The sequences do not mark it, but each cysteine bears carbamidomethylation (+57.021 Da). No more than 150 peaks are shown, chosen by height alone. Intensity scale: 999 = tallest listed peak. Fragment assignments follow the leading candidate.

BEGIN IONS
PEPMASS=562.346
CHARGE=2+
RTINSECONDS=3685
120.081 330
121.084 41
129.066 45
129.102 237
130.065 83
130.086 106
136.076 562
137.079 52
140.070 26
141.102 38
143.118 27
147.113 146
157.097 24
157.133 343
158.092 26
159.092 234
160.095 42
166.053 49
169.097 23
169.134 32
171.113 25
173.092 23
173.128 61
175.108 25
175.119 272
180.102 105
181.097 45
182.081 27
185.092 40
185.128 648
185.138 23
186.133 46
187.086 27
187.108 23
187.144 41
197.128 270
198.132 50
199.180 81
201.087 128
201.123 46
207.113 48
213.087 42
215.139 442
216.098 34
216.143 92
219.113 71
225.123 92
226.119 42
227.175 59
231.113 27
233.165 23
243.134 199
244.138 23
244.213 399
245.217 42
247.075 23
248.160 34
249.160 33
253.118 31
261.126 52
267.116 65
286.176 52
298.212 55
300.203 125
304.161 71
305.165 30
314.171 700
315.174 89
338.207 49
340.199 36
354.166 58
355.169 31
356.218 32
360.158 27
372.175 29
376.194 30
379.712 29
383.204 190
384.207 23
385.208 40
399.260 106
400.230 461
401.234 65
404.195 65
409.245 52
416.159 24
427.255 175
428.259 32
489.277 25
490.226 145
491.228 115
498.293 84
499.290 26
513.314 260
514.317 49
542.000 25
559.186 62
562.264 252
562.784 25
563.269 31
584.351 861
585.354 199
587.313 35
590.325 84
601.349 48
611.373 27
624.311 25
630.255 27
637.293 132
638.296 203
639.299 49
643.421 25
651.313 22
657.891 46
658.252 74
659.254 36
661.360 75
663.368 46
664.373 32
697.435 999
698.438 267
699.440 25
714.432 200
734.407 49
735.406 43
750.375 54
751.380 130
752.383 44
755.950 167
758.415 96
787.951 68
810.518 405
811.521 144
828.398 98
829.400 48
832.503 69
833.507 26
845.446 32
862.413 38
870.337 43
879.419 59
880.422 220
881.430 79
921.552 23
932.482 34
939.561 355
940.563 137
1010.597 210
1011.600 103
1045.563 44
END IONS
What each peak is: 157.133: a2 | 158.092: y1-NH3 | 173.092: int AE-CO | 175.119: y1 | 185.128: b2 | 186.133: b2+i | 199.180: int II-CO | 201.087: int AE | 226.119: int PQ | 227.175: int II | 286.176: a3 | 298.212: int IIA | 314.171: b3 | 315.174: b3+i | 338.207: int EII-H2O | 356.218: int EII | 383.204: y3-NH3 | 384.207: y3-NH3+i | 399.260: a4 | 400.230: y3 | 401.234: y3+i | 409.245: b4-H2O | 427.255: b4 | 428.259: b4+i | 513.314: y4 | 514.317: y4+i | 584.351: y5 | 585.354: y5+i | 611.373: b6 | 697.435: y6 | 698.438: y6+i | 699.440: y6+2i | 810.518: y7 | 811.521: y7+i | 921.552: y8-H2O | 939.561: y8 | 940.563: y8+i | 1010.597: y9 | 1011.600: y9+i
Assignment: IAEIIAIPQR [0.99]
Molecular formula: C51H90N14O14 | Calculated mass: 1122.6761 Da | Explained intensity: 47% | Backbone bonds with an ion: 8 of 9 | Protein: Uncharacterized protein (EHI_035720, C4LY01) | Position in protein: 342-351 | Protein's organism: Entamoeba histolytica | Measured neutral mass: 1122.677 Da | Residues whose order the peaks leave open: P8-Q9
Further peaks fit a co-eluting peptide: EIELFGEER, charge 2, m/z 561.28; its peaks: 243.134: b2 | 304.161: y2 | 372.175: b3 | 490.226: y4 | 637.293: y5 | 750.375: y6 | 879.419: y7

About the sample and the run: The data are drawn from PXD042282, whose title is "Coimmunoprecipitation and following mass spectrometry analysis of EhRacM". The sample was prepared from Entamoeba histolytica HM-1:IMSS. Enzymatic digestion was performed using trypsin. Source instrument: Orbitrap Fusion Lumos.